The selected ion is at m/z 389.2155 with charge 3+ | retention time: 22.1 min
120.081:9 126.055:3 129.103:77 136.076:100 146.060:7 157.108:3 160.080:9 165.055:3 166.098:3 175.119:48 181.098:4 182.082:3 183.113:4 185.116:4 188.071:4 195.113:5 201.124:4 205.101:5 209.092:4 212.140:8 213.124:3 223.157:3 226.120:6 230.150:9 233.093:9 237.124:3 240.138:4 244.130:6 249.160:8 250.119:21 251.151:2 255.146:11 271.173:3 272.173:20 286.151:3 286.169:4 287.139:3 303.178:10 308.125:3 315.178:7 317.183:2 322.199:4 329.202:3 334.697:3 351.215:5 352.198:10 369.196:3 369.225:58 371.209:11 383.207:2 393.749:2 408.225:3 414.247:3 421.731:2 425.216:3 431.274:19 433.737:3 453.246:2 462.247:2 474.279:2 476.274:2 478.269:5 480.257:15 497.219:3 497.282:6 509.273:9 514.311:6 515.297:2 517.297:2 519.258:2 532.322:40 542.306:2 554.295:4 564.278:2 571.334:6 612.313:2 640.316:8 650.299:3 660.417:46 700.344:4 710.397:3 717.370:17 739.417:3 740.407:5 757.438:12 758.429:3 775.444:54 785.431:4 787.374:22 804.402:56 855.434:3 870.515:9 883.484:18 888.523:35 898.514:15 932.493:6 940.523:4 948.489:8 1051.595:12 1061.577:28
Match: NYLDKTKQR
Reliability: near certain, 99%
Mods: none
Theoretical neutral mass: 1164.6251 Da
Precursor error: -0.4 ppm
Share of listed intensity explained: 42%
Backbone bonds with an ion: 8 of 8
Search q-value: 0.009
Protein match: Tuberin (TSC2, P49815)
Protein positions: 778-786
Observed mass: 1164.625 Da
Order not fixed by the main ion series: none
Identified fragments: y(1) 175.12, y(2) 303.18, y(3) 431.27, y(4) 532.32, y(5) 660.42, y(6) 775.44, y(7) 888.52, y(8) 1051.60, y(1)-H2O 157.11, y(2)-NH3 286.15, y(3)-NH3 414.25, y(4)-H2O 514.31, y(4)-NH3 515.30, y(5)-NH3++ 322.20, y(6)-H2O 757.44, y(7)-H2O 870.52, y(8)-H2O++ 517.30, a(2) 250.12, internal-KT-H2O 212.14, internal-KT 230.15, internal-DK 244.13, immonium Y 136.08

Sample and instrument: Organism: Homo sapiens. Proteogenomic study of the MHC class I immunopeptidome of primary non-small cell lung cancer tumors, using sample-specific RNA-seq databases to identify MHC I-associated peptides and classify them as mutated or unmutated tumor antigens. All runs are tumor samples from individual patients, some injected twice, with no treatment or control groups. Experimental condition: material: lung tumor tissue; clinical group: non-small cell lung carcinoma; extract: MHC class I immunoprecipitation (W6/32), eluted peptides. Enzyme: none (no digestion step). The instrument was orbitrap.